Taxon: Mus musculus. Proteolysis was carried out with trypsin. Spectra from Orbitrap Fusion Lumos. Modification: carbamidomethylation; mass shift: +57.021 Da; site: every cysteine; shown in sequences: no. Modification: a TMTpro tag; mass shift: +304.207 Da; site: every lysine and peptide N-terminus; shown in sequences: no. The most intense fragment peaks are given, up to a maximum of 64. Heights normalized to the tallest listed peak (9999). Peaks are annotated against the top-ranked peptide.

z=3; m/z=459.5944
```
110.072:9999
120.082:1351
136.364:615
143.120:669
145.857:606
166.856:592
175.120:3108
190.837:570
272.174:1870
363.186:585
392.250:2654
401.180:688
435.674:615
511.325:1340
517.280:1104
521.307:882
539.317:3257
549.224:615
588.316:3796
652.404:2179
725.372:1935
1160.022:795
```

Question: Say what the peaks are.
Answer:
mz,ion
175.12,y1 +R
517.28,y4 +VQD
588.32,y5 +A
725.37,y6 +H
363.19,y6 2+
392.25,b1 +S
539.32,b2 +F
652.40,b3 +I
401.18,y3-NH3
521.31,b2-H2O
511.33,a2
110.07,imm(H)
120.08,imm(F)

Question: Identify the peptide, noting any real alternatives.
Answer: SFIHAVQDR
Confidence in the match: 99%